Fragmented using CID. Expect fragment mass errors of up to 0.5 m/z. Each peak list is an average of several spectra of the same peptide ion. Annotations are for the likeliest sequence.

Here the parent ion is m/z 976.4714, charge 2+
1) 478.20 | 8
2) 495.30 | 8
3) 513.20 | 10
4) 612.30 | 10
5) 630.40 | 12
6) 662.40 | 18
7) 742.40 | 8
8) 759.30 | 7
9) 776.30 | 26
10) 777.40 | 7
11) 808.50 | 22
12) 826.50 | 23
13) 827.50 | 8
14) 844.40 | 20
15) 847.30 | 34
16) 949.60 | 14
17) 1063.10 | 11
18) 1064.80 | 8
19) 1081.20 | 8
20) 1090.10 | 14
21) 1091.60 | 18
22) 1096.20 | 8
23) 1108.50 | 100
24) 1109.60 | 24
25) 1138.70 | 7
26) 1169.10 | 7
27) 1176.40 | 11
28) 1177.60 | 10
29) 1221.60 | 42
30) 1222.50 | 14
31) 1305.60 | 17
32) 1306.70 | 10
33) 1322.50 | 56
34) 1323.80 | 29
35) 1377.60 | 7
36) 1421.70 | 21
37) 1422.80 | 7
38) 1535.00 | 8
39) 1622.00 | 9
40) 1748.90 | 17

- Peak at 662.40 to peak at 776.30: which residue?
  The observed gap, 113.90, agrees with the residue mass of asparagine (N), 114.04.

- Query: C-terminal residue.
  K, that is, lysine.

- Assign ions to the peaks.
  {"y6": 662.40, "y7": 776.30, "y8": 847.30, "y10": 1108.50, "y11": 1221.60, "y12": 1322.50, "y13": 1421.70, "y14": 1535.00, "y15": 1622.00, "b7": 630.40, "b9": 844.40, "b12": 1176.40, "b14": 1377.60, "b17": 1748.90, "y7-NH3": 759.30, "y10-NH3": 1091.60, "y12-NH3": 1305.60, "b6-H2O": 513.20, "b7-H2O": 612.30, "b9-H2O": 826.50, "y7 M+1": 777.40, "b9-H2O M+1": 827.50, "y10 M+1": 1109.60, "b12 M+1": 1177.60, "y11 M+1": 1222.50, "y12-NH3 M+1": 1306.70, "y13 M+1": 1422.80}

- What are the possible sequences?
  1) SAGDSLVTLFNANSNEQGK [almost certain, 99%]

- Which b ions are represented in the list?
  b7, b9, b12, b14 and b17.

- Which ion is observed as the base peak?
  m/z 1108.50 is assigned as y10, that is, the last 10 residues (FNANSNEQGK), charge 1+.

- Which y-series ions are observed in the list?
  y6, y7, y8, y10, y11, y12, y13, y14 and y15.

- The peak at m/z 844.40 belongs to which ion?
  The peak at m/z 844.40 is b9: the first 9 residues (SAGDSLVTL), charge 1+.